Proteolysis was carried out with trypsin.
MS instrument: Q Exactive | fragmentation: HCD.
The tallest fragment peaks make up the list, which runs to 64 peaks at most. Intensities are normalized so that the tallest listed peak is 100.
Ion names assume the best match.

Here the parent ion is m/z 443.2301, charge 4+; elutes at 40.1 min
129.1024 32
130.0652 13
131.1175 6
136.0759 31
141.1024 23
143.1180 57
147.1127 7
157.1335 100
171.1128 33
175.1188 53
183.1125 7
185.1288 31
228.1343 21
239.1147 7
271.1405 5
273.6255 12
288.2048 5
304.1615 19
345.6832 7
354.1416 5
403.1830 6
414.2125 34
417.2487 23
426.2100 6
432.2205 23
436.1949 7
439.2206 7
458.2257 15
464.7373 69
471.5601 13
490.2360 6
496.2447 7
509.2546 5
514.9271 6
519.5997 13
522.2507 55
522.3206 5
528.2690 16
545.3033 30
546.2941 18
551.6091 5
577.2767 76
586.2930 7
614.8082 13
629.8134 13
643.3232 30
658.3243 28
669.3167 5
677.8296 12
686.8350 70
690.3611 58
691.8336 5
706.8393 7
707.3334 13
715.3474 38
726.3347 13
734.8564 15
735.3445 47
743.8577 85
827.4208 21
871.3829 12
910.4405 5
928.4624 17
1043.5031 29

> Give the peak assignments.
int(AL-CO) 157.1335
y11++ 743.8577
y4 577.2767
y10++ 686.8350
y7++ 464.7373
y5 690.3611
a2 143.1180
y8++ 522.2507
y1 175.1188
y11-NH3++ 735.3445
y6++ 414.2125
b2 171.1128
int(AL) 185.1288
y9++ 643.3232
y8 1043.5031
y3 417.2487
y6 827.4208
int(LN) 228.1343
y2 304.1615
y7 928.4624
y11-H2O++ 734.8564
y10+++ 458.2257
y10-H2O++ 677.8296
y11+++ 496.2447
y5++ 345.6832
int(TH) 239.1147
int(DTH) 354.1416

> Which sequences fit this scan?
VALNSK[GG]DTHIC[Carbamidomethyl]LER - firm